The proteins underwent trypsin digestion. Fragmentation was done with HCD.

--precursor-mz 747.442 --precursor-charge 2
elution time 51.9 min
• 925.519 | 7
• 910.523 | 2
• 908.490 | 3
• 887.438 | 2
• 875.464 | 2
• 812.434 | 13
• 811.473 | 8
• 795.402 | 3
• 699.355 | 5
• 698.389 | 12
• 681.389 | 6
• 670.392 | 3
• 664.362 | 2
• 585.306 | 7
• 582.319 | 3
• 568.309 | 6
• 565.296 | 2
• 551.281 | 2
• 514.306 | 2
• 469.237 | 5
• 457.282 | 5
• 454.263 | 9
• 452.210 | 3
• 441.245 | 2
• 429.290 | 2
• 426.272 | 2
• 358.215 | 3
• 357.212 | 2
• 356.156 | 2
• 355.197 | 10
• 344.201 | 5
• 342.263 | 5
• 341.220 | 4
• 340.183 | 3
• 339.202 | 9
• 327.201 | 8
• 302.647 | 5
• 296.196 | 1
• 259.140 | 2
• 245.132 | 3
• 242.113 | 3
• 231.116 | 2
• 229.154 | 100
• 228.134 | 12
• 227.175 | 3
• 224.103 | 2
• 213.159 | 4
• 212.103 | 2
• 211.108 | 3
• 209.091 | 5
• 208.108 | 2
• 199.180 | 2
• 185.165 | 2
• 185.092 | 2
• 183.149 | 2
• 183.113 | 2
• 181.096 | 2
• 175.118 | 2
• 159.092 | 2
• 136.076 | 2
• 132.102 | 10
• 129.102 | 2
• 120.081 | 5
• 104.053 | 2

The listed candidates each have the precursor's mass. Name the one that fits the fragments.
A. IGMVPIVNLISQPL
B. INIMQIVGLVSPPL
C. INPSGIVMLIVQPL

Candidate C. Matched b and y ions: 3 for A, 4 for B and 9 for C.

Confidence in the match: very strong, 98%
Matched peaks: 104.053 is imm(M); 132.102 is y1; 185.092 is int PS; 185.165 is int IV-CO; 199.180 is int LI-CO; 211.108 is b2-NH3; 212.103 is int NP; 213.159 is int IV; 224.103 is int PSG-H2O; 227.175 is int LI; 228.134 is b2; 229.154 is y2; 231.116 is int VM; 242.113 is int PSG; 245.132 is int ML; 339.202 is y3-H2O; 340.183 is y3-NH3; 341.220 is int IVQ; 344.201 is int IVM; 355.197 is int PSGI; 356.156 is int NPSG; 357.212 is y3; 358.215 is int MLI; 441.245 is a5; 452.210 is b5-NH3; 454.263 is int PSGIV; 457.282 is int IVML; 469.237 is b5; 565.296 is b6-NH3; 582.319 is b6; 585.306 is int PSGIVM; 664.362 is b7-NH3; 681.389 is b7; 795.402 is b8-NH3; 812.434 is b8; 908.490 is b9-NH3; 925.519 is b9